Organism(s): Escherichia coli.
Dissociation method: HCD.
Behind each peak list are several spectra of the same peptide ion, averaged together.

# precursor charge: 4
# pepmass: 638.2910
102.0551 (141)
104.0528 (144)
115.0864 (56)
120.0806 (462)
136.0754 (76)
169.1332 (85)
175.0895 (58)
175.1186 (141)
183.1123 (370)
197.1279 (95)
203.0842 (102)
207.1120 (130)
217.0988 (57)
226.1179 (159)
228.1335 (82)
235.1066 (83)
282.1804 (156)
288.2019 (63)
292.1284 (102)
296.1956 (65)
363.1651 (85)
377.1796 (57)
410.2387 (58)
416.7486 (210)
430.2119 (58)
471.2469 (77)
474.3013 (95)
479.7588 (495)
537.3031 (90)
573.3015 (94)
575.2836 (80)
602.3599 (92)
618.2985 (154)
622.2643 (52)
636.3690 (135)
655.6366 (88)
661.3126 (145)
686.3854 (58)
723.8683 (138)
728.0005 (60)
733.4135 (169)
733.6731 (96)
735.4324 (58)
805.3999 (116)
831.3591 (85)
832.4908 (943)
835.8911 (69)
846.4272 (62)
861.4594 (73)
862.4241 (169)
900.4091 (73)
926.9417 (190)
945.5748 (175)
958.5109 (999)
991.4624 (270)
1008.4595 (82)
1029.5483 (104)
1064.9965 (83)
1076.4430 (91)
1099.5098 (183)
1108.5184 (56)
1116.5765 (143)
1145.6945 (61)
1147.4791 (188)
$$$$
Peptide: SFGAMQTFNSSEM(ox)SAPQMQSVLR
Assignment confidence: 0.75
Runners-up: SFGAM(ox)QTFNSSEMSAPQMQSVLR (0.20)
Protein: Galactitol 1-phosphate 5-dehydrogenase (gatD, P0A9S3) | Organism: Escherichia coli
Fragment annotation, assuming the first: 175.1186 y1, 288.2019 y2, 474.3013 y4, 602.3599 y5, 861.4594 y7, 958.5109 y8, 479.7588 y8²⁺, 1029.5483 y9, 1116.5765 y10, 235.1066 b2, 292.1284 b3, 363.1651 b4, 622.2643 b6, 471.2469 y8-NH3²⁺, 217.0988 b2-H2O, 207.1120 a2, 377.1796 int. QTF, 102.0551 immonium E, 104.0528 immonium M, 120.0806 immonium F